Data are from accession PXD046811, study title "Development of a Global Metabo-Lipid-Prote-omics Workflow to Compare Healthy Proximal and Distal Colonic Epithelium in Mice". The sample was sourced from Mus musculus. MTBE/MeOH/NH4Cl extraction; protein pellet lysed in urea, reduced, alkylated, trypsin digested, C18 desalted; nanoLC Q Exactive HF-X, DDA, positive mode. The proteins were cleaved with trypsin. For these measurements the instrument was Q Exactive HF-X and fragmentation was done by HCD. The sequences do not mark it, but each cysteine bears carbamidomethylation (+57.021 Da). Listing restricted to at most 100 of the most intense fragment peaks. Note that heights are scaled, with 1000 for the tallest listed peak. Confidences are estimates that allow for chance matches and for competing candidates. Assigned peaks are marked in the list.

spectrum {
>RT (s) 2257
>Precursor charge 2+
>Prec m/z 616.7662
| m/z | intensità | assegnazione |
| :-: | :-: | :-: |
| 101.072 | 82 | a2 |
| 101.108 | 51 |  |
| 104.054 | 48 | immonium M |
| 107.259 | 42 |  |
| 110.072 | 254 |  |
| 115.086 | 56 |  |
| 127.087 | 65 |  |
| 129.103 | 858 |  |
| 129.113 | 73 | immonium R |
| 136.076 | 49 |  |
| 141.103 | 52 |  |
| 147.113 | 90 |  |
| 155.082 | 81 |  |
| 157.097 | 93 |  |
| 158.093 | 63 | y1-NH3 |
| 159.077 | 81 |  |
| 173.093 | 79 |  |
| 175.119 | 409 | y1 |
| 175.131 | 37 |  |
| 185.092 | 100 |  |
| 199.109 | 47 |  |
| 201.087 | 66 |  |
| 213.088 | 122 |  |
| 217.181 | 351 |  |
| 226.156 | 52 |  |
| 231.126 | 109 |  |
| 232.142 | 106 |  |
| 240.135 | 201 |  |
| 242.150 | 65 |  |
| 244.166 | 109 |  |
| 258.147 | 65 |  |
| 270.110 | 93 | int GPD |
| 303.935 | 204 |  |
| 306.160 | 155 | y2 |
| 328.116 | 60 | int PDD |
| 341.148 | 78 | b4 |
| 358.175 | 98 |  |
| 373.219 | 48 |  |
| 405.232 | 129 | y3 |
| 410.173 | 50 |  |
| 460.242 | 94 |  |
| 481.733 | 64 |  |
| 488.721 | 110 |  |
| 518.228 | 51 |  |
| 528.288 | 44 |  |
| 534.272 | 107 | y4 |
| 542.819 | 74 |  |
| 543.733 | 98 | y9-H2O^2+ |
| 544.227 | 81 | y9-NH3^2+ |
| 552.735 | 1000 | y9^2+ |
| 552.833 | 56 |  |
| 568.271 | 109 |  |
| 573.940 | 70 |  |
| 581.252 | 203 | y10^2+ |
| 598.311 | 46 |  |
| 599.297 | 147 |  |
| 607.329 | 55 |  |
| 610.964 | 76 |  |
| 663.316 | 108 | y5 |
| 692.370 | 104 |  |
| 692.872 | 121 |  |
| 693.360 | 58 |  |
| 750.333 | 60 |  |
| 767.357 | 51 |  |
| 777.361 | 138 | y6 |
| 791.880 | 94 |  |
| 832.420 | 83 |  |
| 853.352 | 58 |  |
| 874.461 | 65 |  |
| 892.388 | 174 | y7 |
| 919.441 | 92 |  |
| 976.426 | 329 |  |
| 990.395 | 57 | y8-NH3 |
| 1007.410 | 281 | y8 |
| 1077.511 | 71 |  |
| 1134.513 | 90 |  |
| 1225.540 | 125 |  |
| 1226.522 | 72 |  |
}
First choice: AGPDDNEEVMR
Estimated confidence: secure, 99%
Close rivals: none close
Chemical formula: C48H77N15O21S | Theoretical neutral mass: 1231.5139 Da | Mass error: +3.2 ppm | Matched intensity: 36% | Cleavages seen: 10 of 10 | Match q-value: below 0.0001 | Precursor neutral mass: 1231.518 Da | Order not shown by the fragments: none